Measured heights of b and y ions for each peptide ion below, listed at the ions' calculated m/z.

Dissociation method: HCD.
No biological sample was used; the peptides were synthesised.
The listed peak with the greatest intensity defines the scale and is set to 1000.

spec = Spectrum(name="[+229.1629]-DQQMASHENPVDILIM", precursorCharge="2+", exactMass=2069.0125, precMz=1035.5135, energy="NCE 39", moz=[150.0583, 263.1424, 345.1971, 473.2557, 578.7664, 601.3143, 635.7878, 684.3142, 732.3548, 733.8484, 791.3619, 803.3919, 847.9039, 863.4186, 890.4240, 1027.4828, 1156.5254, 1270.5684], RelativeIntensity=[10, 20, 170, 80, 650, 280, 1000, 250, 270, 60, 470, 400, 20, 20, 510, 90, 80, 80], label=["y1", "y2", "b1", "b2", "b8++", "b3", "b9++", "b10++", "b4", "b11++", "b12++", "b5", "b13++", "y15++", "b6", "b7", "b8", "b9"])

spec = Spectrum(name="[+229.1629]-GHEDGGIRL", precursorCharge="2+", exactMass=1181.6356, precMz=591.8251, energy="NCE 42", moz=[132.1019, 287.1917, 288.2030, 334.6637, 363.1744, 391.6852, 401.2871, 424.2506, 448.2272, 448.7329, 458.3085, 515.3300, 526.2778, 553.2932, 630.3569, 668.3201, 725.3416, 759.3995, 782.3630, 895.4471, 896.4584], RelativeIntensity=[28, 181, 69, 83, 139, 486, 28, 264, 28, 56, 14, 1000, 139, 222, 208, 625, 69, 69, 306, 97, 97], label=["y1", "b1", "y2", "b4++", "b5++", "b6++", "y3", "b2", "b7++", "y8++", "y4", "y5", "b8++", "b3", "y6", "b4", "b5", "y7", "b6", "b7", "y8"])

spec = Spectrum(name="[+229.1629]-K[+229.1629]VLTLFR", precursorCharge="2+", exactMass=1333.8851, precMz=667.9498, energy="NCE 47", moz=[175.1190, 322.1874, 435.2714, 450.8178, 507.3598, 536.3191, 587.4281, 649.4032, 686.4965, 748.4716, 799.5806, 900.6282], RelativeIntensity=[1000, 120, 80, 240, 50, 60, 380, 60, 150, 70, 120, 90], label=["y1", "y2", "y3", "b4++", "b5++", "y4", "b1", "y5", "b2", "y6", "b3", "b4"])

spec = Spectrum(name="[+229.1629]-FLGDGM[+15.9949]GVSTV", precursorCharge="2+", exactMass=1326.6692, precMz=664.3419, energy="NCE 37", moz=[118.0863, 219.1339, 306.1660, 377.2386, 490.3227, 547.3442, 662.3711, 719.3926, 866.4280, 923.4494, 1022.5178, 1109.5498], RelativeIntensity=[80, 390, 60, 470, 260, 220, 540, 1000, 360, 750, 140, 30], label=["y1", "y2", "y3", "b1", "b2", "b3", "b4", "b5", "b6", "b7", "b8", "b9"])

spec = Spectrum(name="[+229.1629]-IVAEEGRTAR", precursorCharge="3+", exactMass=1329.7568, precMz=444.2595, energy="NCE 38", moz=[175.1190, 246.1561, 280.6668, 343.2543, 345.1881, 347.2037, 442.3227, 445.2279, 492.7874, 494.7621, 513.3598, 543.3113, 560.3263, 578.8298, 642.4024, 771.4450, 889.4486, 988.5170], RelativeIntensity=[600, 120, 1000, 440, 520, 260, 540, 90, 90, 320, 510, 370, 30, 110, 500, 140, 50, 40], label=["y1", "y2", "y5++", "b1", "y6++", "y3", "b2", "y8++", "b7++", "y9++", "b3", "b8++", "y5", "b9++", "b4", "b5", "y8", "y9"])

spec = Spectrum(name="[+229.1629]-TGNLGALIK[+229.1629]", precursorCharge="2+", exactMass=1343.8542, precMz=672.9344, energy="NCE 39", moz=[331.2179, 376.2757, 388.2393, 489.3598, 502.2823, 602.4438, 615.3663, 730.5024, 743.4249, 843.5865, 856.5090, 957.6295, 969.5930, 1014.6509], RelativeIntensity=[300, 1000, 150, 390, 450, 250, 240, 400, 430, 110, 400, 40, 210, 120], label=["b1", "y1", "b2", "y2", "b3", "y3", "b4", "y5", "b6", "y6", "b7", "y7", "b8", "y8"])

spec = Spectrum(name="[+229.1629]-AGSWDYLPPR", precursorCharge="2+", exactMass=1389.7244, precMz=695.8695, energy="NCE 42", moz=[175.1190, 272.1717, 301.2073, 358.2288, 369.2245, 445.2608, 482.3085, 631.3401, 645.3719, 746.3671, 760.3988, 909.4304, 946.4781, 1022.5145, 1090.5316], RelativeIntensity=[380, 120, 210, 110, 530, 180, 80, 70, 400, 1000, 20, 250, 20, 50, 30], label=["y1", "y2", "b1", "b2", "y3", "b3", "y4", "b4", "y5", "b5", "y6", "b6", "y7", "b7", "y9"])

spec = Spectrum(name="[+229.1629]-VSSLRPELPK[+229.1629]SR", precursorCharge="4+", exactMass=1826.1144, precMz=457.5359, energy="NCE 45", moz=[175.1190, 262.1510, 310.2081, 329.2386, 358.7345, 386.7476, 415.2765, 416.2707, 435.2740, 442.2803, 471.2909, 479.7978, 499.7953, 500.3016, 503.3027, 522.6642, 528.3242, 551.6749, 556.3373, 604.8636, 616.3867, 706.4328, 716.4617, 749.9488, 772.4879, 829.5457, 958.5883, 998.5832, 1055.6411, 1208.7201], RelativeIntensity=[750, 140, 20, 500, 230, 240, 330, 610, 60, 10, 40, 110, 610, 340, 1000, 20, 460, 50, 100, 30, 210, 30, 200, 100, 20, 80, 60, 30, 150, 10], label=["y1", "y2", "y3++", "b1", "y4++", "b5++", "y5++", "b2", "b6++", "y9+++", "y10+++", "y6++", "b7++", "y11+++", "b3", "b10+++", "y7++", "b11+++", "b8++", "b9++", "b4", "y10++", "y4", "y11++", "b5", "y5", "y6", "b7", "y7", "b9"])

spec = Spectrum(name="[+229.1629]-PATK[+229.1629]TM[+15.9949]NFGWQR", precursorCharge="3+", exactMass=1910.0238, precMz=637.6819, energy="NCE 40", moz=[175.1190, 303.1775, 327.2230, 398.2601, 428.7865, 479.3103, 489.2568, 499.3078, 546.2783, 552.8280, 609.8495, 683.3837, 693.3467, 711.8944, 807.3896, 868.9634], RelativeIntensity=[1000, 115, 19, 289, 212, 192, 58, 269, 231, 58, 115, 58, 173, 135, 269, 19], label=["y1", "y2", "b1", "b2", "b4++", "b5++", "y3", "b3", "y4", "b6++", "b7++", "b8++", "y5", "b9++", "y6", "b11++"])

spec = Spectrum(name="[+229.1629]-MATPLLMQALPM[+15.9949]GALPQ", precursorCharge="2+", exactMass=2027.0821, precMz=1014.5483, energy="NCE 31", moz=[147.0764, 244.1292, 357.2133, 361.2107, 432.2478, 533.2955, 729.3600, 743.4323, 856.5164, 987.5569, 1115.6155, 1186.6526, 1299.7366, 1671.8833, 1784.9674], RelativeIntensity=[110, 1000, 90, 20, 40, 180, 170, 130, 280, 170, 180, 390, 690, 30, 30], label=["y1", "y2", "y3", "b1", "b2", "b3", "y7", "b5", "b6", "b7", "b8", "b9", "b10", "b14", "b15"])

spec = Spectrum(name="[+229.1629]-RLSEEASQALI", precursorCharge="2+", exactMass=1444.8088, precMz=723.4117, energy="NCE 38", moz=[132.1019, 245.1860, 386.2713, 422.7399, 458.2585, 499.3554, 501.7745, 565.8038, 601.3223, 657.8644, 715.4300, 844.4726, 915.5097, 1002.5417, 1130.6003, 1201.6375], RelativeIntensity=[40, 110, 30, 110, 70, 10, 160, 1000, 600, 90, 40, 60, 40, 100, 100, 130], label=["y1", "y2", "b1", "b5++", "b6++", "b2", "b7++", "b8++", "b9++", "b10++", "b4", "b5", "b6", "b7", "b8", "b9"])

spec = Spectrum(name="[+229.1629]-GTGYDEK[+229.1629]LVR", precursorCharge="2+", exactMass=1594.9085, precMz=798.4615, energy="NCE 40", moz=[175.1190, 274.1874, 287.1917, 387.2714, 388.2393, 437.2896, 445.2608, 605.3294, 608.3242, 661.8715, 711.4056, 723.3511, 744.5293, 852.3937, 873.5719, 1151.6622, 1208.6836, 1209.6516, 1309.7313, 1322.7356], RelativeIntensity=[1000, 100, 340, 120, 100, 190, 140, 270, 120, 220, 250, 810, 370, 310, 940, 80, 210, 220, 150, 80], label=["y1", "y2", "b1", "y3", "b2", "y5++", "b3", "b7++", "b4", "b8++", "b9++", "b5", "y4", "b6", "y5", "y7", "y8", "b7", "y9", "b8"])